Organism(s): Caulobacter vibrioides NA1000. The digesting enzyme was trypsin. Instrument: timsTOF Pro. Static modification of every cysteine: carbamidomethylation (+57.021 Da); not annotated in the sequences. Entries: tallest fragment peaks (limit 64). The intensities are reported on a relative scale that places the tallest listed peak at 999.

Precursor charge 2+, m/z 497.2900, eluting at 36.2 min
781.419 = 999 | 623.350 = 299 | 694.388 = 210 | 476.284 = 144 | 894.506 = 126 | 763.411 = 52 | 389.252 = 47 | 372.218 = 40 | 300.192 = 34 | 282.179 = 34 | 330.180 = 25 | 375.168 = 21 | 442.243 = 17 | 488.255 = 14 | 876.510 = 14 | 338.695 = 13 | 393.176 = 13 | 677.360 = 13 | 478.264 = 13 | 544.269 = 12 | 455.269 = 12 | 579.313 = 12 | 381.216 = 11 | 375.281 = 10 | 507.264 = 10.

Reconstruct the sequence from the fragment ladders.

Converting the precursor at m/z 497.2900 (2+) to neutral mass gives 992.565 Da.

Reading from the C-terminal end, the y series starts at water plus a proton (19.018):
y? 389.252: +370.234 = residues not identified by this step
y? 476.284: +87.032 = S
y? 623.350: +147.066 = F
y? 694.388: +71.038 = A
y? 781.419: +87.031 = S
y? 894.506: +113.087 = L/I
Subtract the last y ion from the whole peptide (MH+): 99.07 = V

Combined: VLSAFS[gap 370.234]. These steps give only the mass of each gap. Leu and Ile weigh the same, so both are written L.

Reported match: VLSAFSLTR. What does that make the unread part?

370.234: LTR, 370.233 by calculation
Its calculated mass is 992.565 Da, and the precursor gives 992.565.

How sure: high
Peak annotations: 389.252 (y3+), 476.284 (y4+), 623.350 (y5+), 694.388 (y6+), 781.419 (y7+), 894.506 (y8+), 300.192 (b3+), 372.218 (y3-NH3+), 677.360 (y6-NH3+), 338.695 (y6-H2O++), 763.411 (y7-H2O+), 282.179 (b3-H2O+), 393.176 (SAFS internal)